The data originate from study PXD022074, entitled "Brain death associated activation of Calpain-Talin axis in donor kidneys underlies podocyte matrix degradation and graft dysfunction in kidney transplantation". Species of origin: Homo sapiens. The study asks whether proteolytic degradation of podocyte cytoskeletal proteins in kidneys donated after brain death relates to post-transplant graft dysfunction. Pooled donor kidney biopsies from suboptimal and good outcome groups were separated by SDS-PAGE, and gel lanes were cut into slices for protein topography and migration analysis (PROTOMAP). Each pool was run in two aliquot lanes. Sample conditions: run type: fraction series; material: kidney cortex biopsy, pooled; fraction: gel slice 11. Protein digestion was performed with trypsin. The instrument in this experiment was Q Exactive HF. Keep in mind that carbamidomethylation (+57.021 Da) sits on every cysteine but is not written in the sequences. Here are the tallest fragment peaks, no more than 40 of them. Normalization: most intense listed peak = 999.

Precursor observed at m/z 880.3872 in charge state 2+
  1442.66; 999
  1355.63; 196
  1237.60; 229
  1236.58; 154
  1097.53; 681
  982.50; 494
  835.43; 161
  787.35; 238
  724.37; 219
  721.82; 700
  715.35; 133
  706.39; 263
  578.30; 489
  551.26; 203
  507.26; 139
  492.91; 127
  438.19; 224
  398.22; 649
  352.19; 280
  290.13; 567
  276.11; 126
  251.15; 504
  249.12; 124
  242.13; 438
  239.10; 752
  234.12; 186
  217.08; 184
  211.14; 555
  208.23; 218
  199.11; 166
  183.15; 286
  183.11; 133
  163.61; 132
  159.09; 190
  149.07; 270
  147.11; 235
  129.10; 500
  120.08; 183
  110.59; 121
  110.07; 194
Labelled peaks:
507.26 → y4
578.30 → y5 +A
706.39 → y6 +K
835.43 → y7 +E
982.50 → y8 +F
1097.53 → y9 +D
1355.63 → y11 +EE
1442.66 → y12 +S
721.82 → y12++
787.35 → y13++ +M
290.13 → a2
217.08 → internal SE
120.08 → immonium F
159.09 → immonium W
Possible peptides:
#1 WMSEEDFEKAFNAR, secure, 99%
PTMs: none | Mass error: -4.2 ppm | Share of listed intensity explained: 43% | Backbone bonds with an ion: 9 of 13 | From protein: Phosphoenolpyruvate carboxykinase, cytosolic [GTP] (PCK1, P35558) | Neutral mass: 1758.760 Da | Stretches of unproven order: F11-R14